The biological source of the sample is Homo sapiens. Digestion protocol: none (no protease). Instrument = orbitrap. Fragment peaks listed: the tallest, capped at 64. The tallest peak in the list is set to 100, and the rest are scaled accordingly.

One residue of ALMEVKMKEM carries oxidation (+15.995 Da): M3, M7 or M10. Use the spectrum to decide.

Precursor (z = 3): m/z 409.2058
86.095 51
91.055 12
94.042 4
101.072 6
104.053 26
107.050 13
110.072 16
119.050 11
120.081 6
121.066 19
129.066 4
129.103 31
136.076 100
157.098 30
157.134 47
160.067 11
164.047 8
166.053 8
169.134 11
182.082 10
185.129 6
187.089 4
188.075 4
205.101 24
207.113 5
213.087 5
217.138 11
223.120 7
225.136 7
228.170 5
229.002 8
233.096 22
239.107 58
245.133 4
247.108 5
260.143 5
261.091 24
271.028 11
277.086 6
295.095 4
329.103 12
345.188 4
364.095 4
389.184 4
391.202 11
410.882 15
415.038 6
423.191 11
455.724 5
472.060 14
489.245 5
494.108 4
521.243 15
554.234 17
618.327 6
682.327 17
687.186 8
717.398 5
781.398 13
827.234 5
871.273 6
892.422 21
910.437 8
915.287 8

The modified site is M10, giving ALMEVKMKEM[+15.9949]. Supporting ion data: y1 at 166.053, y2 at 295.095 and y3 at 423.191. Fit: M10, not M7. Checked against y4 at 554.234, y5 at 682.327 and y6 at 781.398: M10 fits, no fit for M3.

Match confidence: secure
Marked peaks: 166.05 (y1); 295.10 (y2); 423.19 (y3); 554.23 (y4); 682.33 (y5); 781.40 (y6); 391.20 (y6^2+); 910.44 (y7); 455.72 (y7^2+); 521.24 (y8^2+); 185.13 (b2); 277.09 (y2-H2O); 618.33 (y5-CH4SO); 717.40 (y6-CH4SO); 892.42 (y7-H2O); 489.25 (y8-CH4SO^2+); 157.13 (a2); 389.18 (MKE internal); 86.10 (L/I immonium); 104.05 (M immonium)